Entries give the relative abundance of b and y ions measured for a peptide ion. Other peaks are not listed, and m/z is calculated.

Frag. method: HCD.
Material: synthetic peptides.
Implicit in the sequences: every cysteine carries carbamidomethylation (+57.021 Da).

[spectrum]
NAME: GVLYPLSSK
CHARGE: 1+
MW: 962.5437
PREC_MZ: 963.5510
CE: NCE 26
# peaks
mass=906.5295, height=1 "y8"
mass=817.4454, height=4 "b8"
mass=807.4611, height=10 "y7"
mass=730.4134, height=6 "b7"
mass=694.3770, height=18 "y6"
mass=643.3813, height=6 "b6"
mass=531.3137, height=100 "y5"
mass=530.2973, height=4 "b5"
mass=434.2609, height=1 "y4"
mass=433.2445, height=5 "b4"
mass=321.1768, height=7 "y3"
mass=270.1812, height=14 "b3"
mass=234.1448, height=1 "y2"
mass=157.0972, height=1 "b2"

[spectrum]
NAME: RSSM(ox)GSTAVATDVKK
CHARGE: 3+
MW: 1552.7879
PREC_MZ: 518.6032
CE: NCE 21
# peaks
mass=1279.5947, height=3 "b13"
mass=964.4517, height=2 "b10"
mass=932.5411, height=9 "y9"
mass=893.4146, height=14 "b9"
mass=831.4935, height=19 "y8"
mass=794.3461, height=56 "b8"
mass=760.4564, height=59 "y7"
mass=723.3090, height=23 "b7"
mass=704.3484, height=2 "b14^2"
mass=661.3879, height=100 "y6"
mass=640.3010, height=2 "b13^2"
mass=622.2614, height=12 "b6"
mass=590.7668, height=10 "b12^2"
mass=590.3508, height=43 "y5"
mass=535.2293, height=8 "b5"
mass=533.2533, height=6 "b11^2"
mass=489.3031, height=11 "y4"
mass=482.7295, height=23 "b10^2"
mass=478.2079, height=4 "b4"
mass=466.7742, height=13 "y9^2"
mass=447.2109, height=44 "b9^2"
mass=416.2504, height=20 "y8^2"
mass=397.6767, height=39 "b8^2"
mass=380.7318, height=27 "y7^2"
mass=374.2762, height=11 "y3"
mass=362.1581, height=8 "b7^2"
mass=331.1976, height=20 "y6^2"
mass=311.6343, height=9 "b6^2"
mass=295.6790, height=2 "y5^2"
mass=275.2078, height=3 "y2"
mass=268.1183, height=2 "b5^2"
mass=147.1128, height=9 "y1"

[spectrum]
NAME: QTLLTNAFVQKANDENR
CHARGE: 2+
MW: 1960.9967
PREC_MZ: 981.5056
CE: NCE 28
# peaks
mass=1544.8068, height=10 "b14"
mass=1506.7295, height=61 "y13"
mass=1405.6819, height=62 "y12"
mass=1291.6389, height=38 "y11"
mass=1220.6018, height=74 "y10"
mass=1073.5334, height=81 "y9"
mass=974.4650, height=100 "y8"
mass=917.4763, height=16 "y16^2"
mass=866.9525, height=53 "y15^2"
mass=846.4064, height=56 "y7"
mass=810.4105, height=46 "y14^2"
mass=753.8684, height=25 "y13^2"
mass=718.3115, height=76 "y6"
mass=647.2744, height=24 "y5"
mass=646.3231, height=11 "y11^2"
mass=418.2045, height=65 "y3"
mass=343.1976, height=28 "b3"
mass=289.1619, height=16 "y2"
mass=230.1135, height=42 "b2"
mass=175.1190, height=12 "y1"